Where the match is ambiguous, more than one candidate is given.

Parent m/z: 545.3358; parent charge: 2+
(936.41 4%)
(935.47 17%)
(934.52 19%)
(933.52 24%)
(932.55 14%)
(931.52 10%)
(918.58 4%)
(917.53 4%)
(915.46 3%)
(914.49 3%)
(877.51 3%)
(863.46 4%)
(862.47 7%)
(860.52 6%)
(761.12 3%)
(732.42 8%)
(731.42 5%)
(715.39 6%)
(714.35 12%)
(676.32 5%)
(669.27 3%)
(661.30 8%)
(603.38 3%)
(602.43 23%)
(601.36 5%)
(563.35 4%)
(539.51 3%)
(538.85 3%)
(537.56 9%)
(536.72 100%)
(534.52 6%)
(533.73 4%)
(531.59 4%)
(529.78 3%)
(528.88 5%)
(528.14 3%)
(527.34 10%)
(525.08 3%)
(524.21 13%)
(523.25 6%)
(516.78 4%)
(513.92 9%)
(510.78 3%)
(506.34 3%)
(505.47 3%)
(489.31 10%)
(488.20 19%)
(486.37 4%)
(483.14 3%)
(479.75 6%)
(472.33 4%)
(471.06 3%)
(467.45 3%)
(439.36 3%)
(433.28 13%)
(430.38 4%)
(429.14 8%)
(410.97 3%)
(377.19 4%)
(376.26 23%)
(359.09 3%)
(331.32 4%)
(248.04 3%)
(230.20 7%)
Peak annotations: y1 +K[+229.1629] at 376.26, y2 +L at 489.31, y3 +L at 602.43, y4 +E at 731.42, y5 +M at 862.47, y6 +A at 933.52, b3 +RAM at 359.09, b4 +E at 488.20, b5 +L at 601.36, b6 +L at 714.35, y2-NH3 at 472.33, y6-H2O at 915.46, p-H2O²⁺ at 536.72, y1 isotope at 377.19, y3 isotope at 603.38, b6 isotope at 715.39, y5 isotope at 863.46
Match: RAMELLK[+229.1629]
Confidence: tentative
Not ruled out: RAMEILK[+229.1629] (tentative)
These differ only by I and L, which have the same mass.
Neutral mass: 1088.657 Da

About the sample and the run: Taxonomy: Homo sapiens. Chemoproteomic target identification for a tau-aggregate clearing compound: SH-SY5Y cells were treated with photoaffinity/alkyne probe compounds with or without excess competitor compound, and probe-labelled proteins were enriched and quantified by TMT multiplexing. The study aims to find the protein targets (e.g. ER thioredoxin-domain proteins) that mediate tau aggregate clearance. Protein digestion was performed with trypsin. Run on Orbitrap Fusion Lumos, fragmented with CID. MS2 resolution: low (0.5 m/z tolerance).